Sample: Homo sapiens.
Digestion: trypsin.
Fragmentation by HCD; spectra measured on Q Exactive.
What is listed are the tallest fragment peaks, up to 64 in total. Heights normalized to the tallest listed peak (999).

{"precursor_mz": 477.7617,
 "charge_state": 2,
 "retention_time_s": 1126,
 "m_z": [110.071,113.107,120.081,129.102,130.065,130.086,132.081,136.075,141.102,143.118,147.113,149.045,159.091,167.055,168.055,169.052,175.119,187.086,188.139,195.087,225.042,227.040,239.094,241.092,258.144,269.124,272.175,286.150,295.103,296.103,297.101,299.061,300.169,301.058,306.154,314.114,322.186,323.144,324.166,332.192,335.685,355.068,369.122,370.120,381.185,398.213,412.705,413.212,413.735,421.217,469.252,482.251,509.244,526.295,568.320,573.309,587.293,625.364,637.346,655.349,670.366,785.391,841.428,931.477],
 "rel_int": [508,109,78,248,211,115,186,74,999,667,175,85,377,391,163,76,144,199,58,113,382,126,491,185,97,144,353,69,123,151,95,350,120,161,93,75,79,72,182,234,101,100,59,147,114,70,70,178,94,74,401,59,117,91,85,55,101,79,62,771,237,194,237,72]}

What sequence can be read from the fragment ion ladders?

Precursor: m/z 477.7617; charge: 2+; neutral mass: 953.509 Da.

The y ions, taken from the C-terminus, build up from water plus a proton (19.018):
y1 147.113: +128.095 = K
y3 332.192: +185.079 = tentatively A + N, or G + Q, order unknown
y4 469.252: +137.060 = H
y5 568.320: +99.068 = V
y6 655.349: +87.029 = S
y7 841.428: +186.079 = W
Difference between MH+ and the last y ion: 113.09 = L/I

These steps get as far as LWSVH<gap 185.079>K, leaving the gaps open. Leu and Ile weigh the same, so both are written L.

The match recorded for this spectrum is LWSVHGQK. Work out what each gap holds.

The gap of 185.079 is GQ, calculated 185.080.
Total: 953.508 Da calculated, 953.509 Da from the precursor.

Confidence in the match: 99%
Identified fragments: {"110.071": "H immonium", "129.102": "y1-18", "130.086": "y1-17", "147.113": "y1", "159.091": "W immonium", "258.144": "y2-17", "272.175": "a2", "300.169": "b2", "306.154": "int SVH-18", "323.144": "int HGQ", "324.166": "int SVH", "332.192": "y3", "381.185": "int SVHG", "412.705": "y7-17^2+", "421.217": "y7^2+", "469.252": "y4", "568.320": "y5", "655.349": "y6", "841.428": "y7"}